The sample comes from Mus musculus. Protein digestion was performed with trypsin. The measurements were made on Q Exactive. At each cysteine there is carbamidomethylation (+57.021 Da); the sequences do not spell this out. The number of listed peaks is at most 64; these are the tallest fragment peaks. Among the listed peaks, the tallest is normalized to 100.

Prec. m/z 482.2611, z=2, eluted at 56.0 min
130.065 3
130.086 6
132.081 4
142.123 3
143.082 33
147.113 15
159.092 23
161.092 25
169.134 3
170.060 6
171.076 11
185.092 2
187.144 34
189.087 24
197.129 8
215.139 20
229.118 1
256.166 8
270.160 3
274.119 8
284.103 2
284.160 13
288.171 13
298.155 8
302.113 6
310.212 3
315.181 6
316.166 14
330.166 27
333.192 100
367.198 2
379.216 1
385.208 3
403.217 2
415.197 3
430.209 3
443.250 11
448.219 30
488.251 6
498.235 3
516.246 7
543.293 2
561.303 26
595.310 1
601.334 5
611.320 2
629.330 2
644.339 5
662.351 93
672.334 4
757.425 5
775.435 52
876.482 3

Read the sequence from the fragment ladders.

With a charge of 2+, the precursor at m/z 482.2611 amounts to 962.508 Da as a neutral molecule.

For the y series, read from the C-terminus and start from water plus a proton (19.018):
y1 147.113: +128.095 = K
y2 333.192: +186.079 = W
y3 448.219: +115.027 = D
y4 561.303: +113.084 = L/I
y5 662.351: +101.048 = T
y6 775.435: +113.084 = L/I
y7 876.482: +101.047 = T
From the final y ion to the full peptide (MH+): 87.03 = S

Reading the b ions from the N-terminus, with a proton (1.007) as the start:
b2 189.087: +188.080 = a gap that may be G + M, or S + T (this step gives no order)
b4 403.217: +214.130 = a gap that may be L/I + T (this step gives no order)

The matched peptide is STITLDWK, calculated mass 962.507 Da. Caveat: nothing in these steps tells L from I.

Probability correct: 0.99
Assignments:
* 147.113 = y1
* 333.192 = y2
* 448.219 = y3
* 561.303 = y4
* 662.351 = y5
* 775.435 = y6
* 876.482 = y7
* 189.087 = b2
* 403.217 = b4
* 130.086 = y1-NH3
* 315.181 = y2-H2O
* 316.166 = y2-NH3
* 430.209 = y3-H2O
* 543.293 = y4-H2O
* 644.339 = y5-H2O
* 757.425 = y6-H2O
* 379.216 = y6-H2O(2+)
* 171.076 = b2-H2O
* 284.160 = b3-H2O
* 385.208 = b4-H2O
* 161.092 = a2
* 187.144 = internal-TI-CO
* 197.129 = internal-TI-H2O
* 215.139 = internal-TI
* 229.118 = internal-LD
* 274.119 = internal-DW-CO
* 302.113 = internal-DW
* 330.166 = internal-TLD
* 415.197 = internal-LDW
* 443.250 = internal-ITLD
* 516.246 = internal-TLDW
* 159.092 = immonium W